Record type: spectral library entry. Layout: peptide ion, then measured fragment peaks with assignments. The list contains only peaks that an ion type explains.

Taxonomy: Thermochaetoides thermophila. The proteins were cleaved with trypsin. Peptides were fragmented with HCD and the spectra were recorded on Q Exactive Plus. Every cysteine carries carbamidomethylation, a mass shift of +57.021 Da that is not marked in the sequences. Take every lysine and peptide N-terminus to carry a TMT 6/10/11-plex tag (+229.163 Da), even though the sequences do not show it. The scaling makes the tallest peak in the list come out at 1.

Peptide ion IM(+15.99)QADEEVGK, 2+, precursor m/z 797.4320
-----
| 230.170 | 0.156 | tag ion
| 315.258 | 0.105 | a1
| 343.253 | 0.062 | b1
| 376.275 | 0.047 | y1
| 426.290 | 0.019 | b2-CH4SO
| 433.296 | 0.058 | y2
| 532.365 | 0.038 | y3
| 554.348 | 0.015 | b3-CH4SO
| 661.408 | 0.035 | y4
| 740.413 | 0.058 | b5-CH4SO
| 765.431 | 1.000 | precursor-CH4SO 2+
| 788.424 | 0.015 | precursor-H2O 2+
| 788.923 | 0.022 | precursor-NH3 2+
| 790.448 | 0.073 | y5
| 804.408 | 0.016 | b5
| 869.455 | 0.017 | b6-CH4SO
| 905.477 | 0.026 | y6
| 976.516 | 0.029 | y7
| 998.500 | 0.028 | b7-CH4SO
| 1086.551 | 0.015 | y8-H2O
| 1087.542 | 0.023 | y8-NH3
| 1097.572 | 0.022 | b8-CH4SO
| 1104.572 | 0.023 | y8
| 1161.567 | 0.018 | b8
| 1187.609 | 0.079 | y9-CH4SO
-----
Confidence: 99%

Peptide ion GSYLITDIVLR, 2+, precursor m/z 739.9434
-----
| 175.119 | 0.501 | y1
| 230.170 | 0.394 | tag ion
| 271.176 | 0.131 | y2-NH3
| 287.191 | 0.089 | b1
| 374.223 | 0.101 | b2
| 387.271 | 0.090 | y3
| 500.355 | 0.820 | y4
| 537.286 | 0.192 | b3
| 650.370 | 0.453 | b4
| 716.432 | 0.101 | y6
| 730.937 | 0.119 | precursor-H2O 2+
| 763.455 | 0.256 | b5
| 942.604 | 0.099 | y8
| 979.529 | 1.000 | b7
| 1092.613 | 0.260 | b8
| 1105.658 | 0.099 | y9
| 1191.683 | 0.182 | b9
-----
Confidence: 99%

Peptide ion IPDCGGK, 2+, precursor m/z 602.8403
-----
| 230.170 | 0.423 | tag ion
| 315.258 | 0.315 | a1
| 343.253 | 0.455 | b1
| 376.275 | 0.070 | y1
| 431.717 | 0.075 | y6 2+
| 433.295 | 0.023 | y2
| 490.318 | 0.062 | y3
| 555.333 | 0.121 | b3
| 650.348 | 0.240 | y4
| 765.375 | 0.061 | y5
| 862.427 | 1.000 | y6
-----
Confidence: 99%

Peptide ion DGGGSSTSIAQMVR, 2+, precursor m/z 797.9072
-----
| 175.119 | 0.728 | y1
| 230.170 | 0.633 | tag ion
| 257.160 | 0.186 | y2-NH3
| 345.196 | 0.738 | b1
| 388.200 | 0.189 | y3-NH3
| 402.217 | 0.171 | b2
| 459.239 | 0.135 | b3
| 516.259 | 0.206 | b4
| 531.766 | 0.262 | y10-NH3 2+
| 603.293 | 0.181 | b5
| 604.324 | 0.176 | y5
| 690.327 | 0.154 | b6
| 788.901 | 0.884 | precursor-H2O 2+
| 791.372 | 0.250 | b7
| 804.438 | 0.174 | y7
| 860.393 | 0.382 | b8-H2O
| 878.404 | 0.618 | b8
| 973.477 | 0.160 | b9-H2O
| 991.488 | 0.484 | b9
| 1062.526 | 0.480 | b10
| 1079.550 | 0.157 | y10
| 1136.573 | 0.128 | y11
| 1190.583 | 0.365 | b11
| 1193.593 | 0.168 | y12
| 1250.615 | 1.000 | y13
| 1321.624 | 0.203 | b12
-----
Confidence: 99%